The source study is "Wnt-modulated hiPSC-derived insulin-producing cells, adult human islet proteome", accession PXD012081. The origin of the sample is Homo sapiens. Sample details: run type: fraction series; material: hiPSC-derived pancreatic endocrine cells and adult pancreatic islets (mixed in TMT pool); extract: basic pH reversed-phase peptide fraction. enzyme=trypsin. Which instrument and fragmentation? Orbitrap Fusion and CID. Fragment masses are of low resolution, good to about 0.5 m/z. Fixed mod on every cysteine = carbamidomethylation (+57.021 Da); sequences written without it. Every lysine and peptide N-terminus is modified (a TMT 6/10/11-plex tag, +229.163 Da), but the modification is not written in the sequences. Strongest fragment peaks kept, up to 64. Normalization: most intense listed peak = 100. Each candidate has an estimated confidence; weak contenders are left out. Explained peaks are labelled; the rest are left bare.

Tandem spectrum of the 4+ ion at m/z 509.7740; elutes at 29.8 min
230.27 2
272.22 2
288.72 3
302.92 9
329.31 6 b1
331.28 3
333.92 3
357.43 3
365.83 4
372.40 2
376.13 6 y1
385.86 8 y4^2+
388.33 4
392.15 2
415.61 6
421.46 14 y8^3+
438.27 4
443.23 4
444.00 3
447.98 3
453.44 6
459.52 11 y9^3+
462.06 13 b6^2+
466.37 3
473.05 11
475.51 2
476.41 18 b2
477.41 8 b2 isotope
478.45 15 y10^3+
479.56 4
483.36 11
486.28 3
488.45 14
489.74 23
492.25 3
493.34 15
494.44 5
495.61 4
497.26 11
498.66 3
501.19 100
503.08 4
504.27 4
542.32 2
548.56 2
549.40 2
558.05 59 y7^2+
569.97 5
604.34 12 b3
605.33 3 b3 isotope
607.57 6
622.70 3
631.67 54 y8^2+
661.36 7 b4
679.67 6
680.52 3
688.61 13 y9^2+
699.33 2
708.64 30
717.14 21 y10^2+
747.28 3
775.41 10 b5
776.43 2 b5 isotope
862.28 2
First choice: VFQGNFDNDTHRK, 0.99
Modified residues: only the fixed ones
Molecular formula: C84[13C]8H140N24[15N]2O26
Theoretical neutral mass: 2035.0641 Da
Precursor error: +1.4 ppm
Intensity explained: 44%
Bonds covered: 8 of 12
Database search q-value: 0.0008
Measured neutral mass: 2035.067 Da
Residues whose order the peaks leave open: D7-D9, T10-R12